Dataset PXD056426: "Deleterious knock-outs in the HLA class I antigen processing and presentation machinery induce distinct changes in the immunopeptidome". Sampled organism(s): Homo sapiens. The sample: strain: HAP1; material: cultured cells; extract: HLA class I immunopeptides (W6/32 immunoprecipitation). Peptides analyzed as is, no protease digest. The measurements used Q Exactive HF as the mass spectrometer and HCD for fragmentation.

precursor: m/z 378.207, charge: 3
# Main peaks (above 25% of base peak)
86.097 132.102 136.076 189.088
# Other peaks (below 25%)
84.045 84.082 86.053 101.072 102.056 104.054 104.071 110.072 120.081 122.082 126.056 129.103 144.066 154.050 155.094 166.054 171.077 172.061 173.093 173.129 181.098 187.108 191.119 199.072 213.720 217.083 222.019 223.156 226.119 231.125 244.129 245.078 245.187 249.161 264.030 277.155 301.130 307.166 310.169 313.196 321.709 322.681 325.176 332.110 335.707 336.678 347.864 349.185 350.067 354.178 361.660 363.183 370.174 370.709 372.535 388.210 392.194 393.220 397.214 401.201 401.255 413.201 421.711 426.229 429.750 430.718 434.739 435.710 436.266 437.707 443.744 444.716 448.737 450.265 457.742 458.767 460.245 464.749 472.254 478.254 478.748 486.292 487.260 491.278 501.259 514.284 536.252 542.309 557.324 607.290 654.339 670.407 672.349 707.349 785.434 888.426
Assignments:
imm(E-H2O) 84.045
imm(K-NH3) 84.082
imm(L/I) 86.097
imm(E) 102.056
imm(H) 110.072
y1 132.102
imm(Y) 136.076
a2 189.088
b2-H2O 199.072
b2 217.083
int(DK) 244.129
int(ED) 245.078
y2 245.187
int(YI-CO) 249.161
int(YI) 277.155
int(HY) 301.130
b3 332.110
b6-H2O^2 354.178
b6^2 363.183
y6^2 401.255
b7-H2O^2 435.710
b7^2 444.716
y7^2 458.767
b8^2 501.259
y8-H2O^2 514.284
int(KHYI) 542.309
int(KKHY) 557.324
b6-H2O 707.349
b7 888.426
Proposed peptides:
* SEDKKHYIL: 95%
Modified residues: none
Theoretical neutral mass: 1131.5924 Da
Cleavages seen: 5 of 8
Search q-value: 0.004
Protein match: Complex I assembly factor ACAD9, mitochondrial (ACAD9, Q9H845)
Residues: 199-207
Organism: Homo sapiens